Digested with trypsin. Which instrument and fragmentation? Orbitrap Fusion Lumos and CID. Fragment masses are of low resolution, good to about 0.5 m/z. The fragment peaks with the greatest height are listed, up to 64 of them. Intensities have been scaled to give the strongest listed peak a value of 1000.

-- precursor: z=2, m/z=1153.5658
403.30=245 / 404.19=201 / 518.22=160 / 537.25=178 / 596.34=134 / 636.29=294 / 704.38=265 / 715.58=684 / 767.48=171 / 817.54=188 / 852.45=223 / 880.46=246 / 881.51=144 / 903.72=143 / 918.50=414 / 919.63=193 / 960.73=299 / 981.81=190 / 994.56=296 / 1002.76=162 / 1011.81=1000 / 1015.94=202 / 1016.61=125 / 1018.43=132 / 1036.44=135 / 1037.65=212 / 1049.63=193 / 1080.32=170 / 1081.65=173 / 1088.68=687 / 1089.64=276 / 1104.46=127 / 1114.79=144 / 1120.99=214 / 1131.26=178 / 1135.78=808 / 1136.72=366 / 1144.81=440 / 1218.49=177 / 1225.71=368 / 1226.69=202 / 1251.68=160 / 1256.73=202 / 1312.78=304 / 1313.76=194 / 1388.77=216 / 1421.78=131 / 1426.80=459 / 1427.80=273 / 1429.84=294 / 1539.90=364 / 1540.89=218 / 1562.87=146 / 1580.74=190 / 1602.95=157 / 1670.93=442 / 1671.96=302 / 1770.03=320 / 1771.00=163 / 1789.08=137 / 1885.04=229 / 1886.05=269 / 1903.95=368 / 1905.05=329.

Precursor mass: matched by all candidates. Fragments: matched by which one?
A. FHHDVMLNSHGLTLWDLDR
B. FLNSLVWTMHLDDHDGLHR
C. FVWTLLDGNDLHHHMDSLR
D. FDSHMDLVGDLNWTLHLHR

The answer is A. Matching b and y ions: 26 for A, 1 for B, 1 for C and 2 for D.

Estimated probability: 0.99
Fragment annotation: 1011.81 y17^2+, 1088.68 y9, 1426.80 y12, 1670.93 y14, 1144.81 parent-H2O^2+, 918.50 y7, 1225.71 y10, 1903.95 b16, 1539.90 y13, 1905.05 b16 M+1, 1770.03 y15, 1312.78 y11, 1671.96 y14 M+1, 994.56 b8, 636.29 b5, 1089.64 y9 M+1, 1427.80 y12 M+1, 1886.05 y16 M+1, 704.38 y5, 880.46 b7, 403.30 y3, 1885.04 y16, 852.45 a7, 1540.89 y13 M+1, 1388.77 b12, 1226.69 y10 M+1, 1313.76 y11 M+1, 919.63 y7 M+1, 817.54 y6, 537.25 b4, 1218.49 b10, 1081.65 b9, 767.48 b6, 1080.32 y18^2+, 1771.00 y15 M+1, 1002.76 y17-H2O^2+, 518.22 y4, 1602.95 b14, 881.51 b7 M+1, 1789.08 b15